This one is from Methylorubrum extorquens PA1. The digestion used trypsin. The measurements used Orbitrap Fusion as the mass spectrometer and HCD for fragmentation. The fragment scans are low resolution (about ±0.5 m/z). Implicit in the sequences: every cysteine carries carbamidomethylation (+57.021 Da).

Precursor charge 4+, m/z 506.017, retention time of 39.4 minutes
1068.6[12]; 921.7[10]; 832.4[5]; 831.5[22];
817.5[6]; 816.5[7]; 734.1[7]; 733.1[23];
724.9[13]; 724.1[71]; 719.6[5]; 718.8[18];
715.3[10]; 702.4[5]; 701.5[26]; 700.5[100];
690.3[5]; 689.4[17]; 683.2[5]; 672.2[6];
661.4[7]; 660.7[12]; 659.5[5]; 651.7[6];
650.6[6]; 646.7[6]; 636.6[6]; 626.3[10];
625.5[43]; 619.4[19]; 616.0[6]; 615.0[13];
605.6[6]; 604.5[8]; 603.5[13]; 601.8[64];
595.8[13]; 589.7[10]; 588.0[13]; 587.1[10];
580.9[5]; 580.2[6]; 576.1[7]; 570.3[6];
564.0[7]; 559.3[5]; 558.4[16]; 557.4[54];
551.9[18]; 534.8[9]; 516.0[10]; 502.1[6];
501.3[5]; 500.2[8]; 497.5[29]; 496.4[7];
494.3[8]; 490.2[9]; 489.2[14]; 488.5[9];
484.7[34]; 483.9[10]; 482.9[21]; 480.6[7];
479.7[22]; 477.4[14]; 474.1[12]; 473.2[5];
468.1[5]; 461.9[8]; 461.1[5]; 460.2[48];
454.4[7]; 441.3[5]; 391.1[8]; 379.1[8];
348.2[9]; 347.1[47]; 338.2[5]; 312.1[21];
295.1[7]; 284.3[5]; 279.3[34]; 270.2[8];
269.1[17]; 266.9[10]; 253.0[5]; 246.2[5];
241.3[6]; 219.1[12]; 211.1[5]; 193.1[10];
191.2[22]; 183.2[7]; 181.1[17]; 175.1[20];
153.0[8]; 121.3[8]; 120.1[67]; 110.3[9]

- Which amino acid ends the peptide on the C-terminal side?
  R, that is, arginine.

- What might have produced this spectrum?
  * FALRPQAHFHDGSPLTAR 0.99

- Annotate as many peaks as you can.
  175.1 is y1 | 246.2 is y2 | 347.1 is y3 | 460.2 is y4 | 557.4 is y5 | 279.3 is y5++ | 816.5 is y8 | 477.4 is y9++ | 619.4 is y11++ | 718.8 is y13++ | 601.8 is y16+++ | 625.5 is y17+++ | 219.1 is b2 | 488.5 is b4 | 921.7 is b8 | 1068.6 is b9 | 534.8 is b9++ | 603.5 is b10++ | 660.7 is b11++ | 689.4 is b12++ | 733.1 is b13++ | 489.2 is b13+++ | 724.1 is b13-H2O++ | 191.2 is a2 | 120.1 is imm. F | 461.1 is y4 iso1 | 558.4 is y5 iso1

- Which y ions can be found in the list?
  y1, y2, y3, y4, y5, y8, y9, y11, y13, y16 and y17.

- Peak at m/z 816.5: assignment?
  m/z 816.5 = y8; the last 8 residues (DGSPLTAR), charge 1+.